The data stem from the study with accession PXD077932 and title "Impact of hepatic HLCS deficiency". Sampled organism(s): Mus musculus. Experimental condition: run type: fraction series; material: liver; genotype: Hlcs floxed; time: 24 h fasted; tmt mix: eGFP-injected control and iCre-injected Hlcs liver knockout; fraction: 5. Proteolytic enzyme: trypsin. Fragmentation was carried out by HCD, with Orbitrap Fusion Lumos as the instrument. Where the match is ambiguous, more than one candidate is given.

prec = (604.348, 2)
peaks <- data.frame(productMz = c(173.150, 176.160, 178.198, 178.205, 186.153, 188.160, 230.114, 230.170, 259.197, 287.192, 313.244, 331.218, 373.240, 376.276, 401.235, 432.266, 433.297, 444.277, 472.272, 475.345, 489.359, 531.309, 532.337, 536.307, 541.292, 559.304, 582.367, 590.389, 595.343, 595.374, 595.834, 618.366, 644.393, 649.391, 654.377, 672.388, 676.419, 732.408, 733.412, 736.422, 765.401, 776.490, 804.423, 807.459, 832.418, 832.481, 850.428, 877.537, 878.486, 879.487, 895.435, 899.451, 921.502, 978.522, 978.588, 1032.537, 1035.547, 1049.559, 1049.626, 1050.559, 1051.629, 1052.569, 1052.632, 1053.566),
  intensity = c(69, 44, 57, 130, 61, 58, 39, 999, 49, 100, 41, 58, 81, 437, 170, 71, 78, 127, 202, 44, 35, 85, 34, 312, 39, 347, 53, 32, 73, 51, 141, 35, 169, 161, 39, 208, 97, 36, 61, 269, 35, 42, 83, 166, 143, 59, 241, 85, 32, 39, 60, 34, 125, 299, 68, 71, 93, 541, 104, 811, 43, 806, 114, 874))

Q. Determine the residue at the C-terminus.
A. That is lysine (K).

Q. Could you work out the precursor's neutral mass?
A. The expression (m/z − 1.00728) × 2 evaluates to 1206.681 Da.

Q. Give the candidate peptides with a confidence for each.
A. [+229.1629]-GNASLC[+57.0215]K[+229.1629]
Confidence: 99%
Other possibilities: n/a

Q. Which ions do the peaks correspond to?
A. 230.170 (whole tag); 376.276 (y1); 559.304 (b4); 536.307 (y2); 736.422 (y4); 672.388 (b5); 472.272 (b3); 401.235 (b2); 644.393 (a5); 807.459 (y5); 649.391 (y3); 832.418 (b6); 595.834 (precursor-NH3^2); 444.277 (a3); 921.502 (y6); 287.192 (b1); 531.309 (a4); 804.423 (a6); 373.240 (a2); 595.343 (precursor-H2O^2); 259.197 (a1); 541.292 (b4-H2O); 654.377 (b5-H2O)

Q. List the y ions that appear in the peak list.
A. y1, y2, y3, y4, y5 and y6.

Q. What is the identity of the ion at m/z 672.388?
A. The identity of the m/z 672.388 peak is b5: the first 5 residues (GNASL), charge 1+.

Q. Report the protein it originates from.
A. Complement factor I (Cfi, Q61129), residues 266 to 272.

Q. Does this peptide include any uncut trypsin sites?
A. Missed cleavages: none.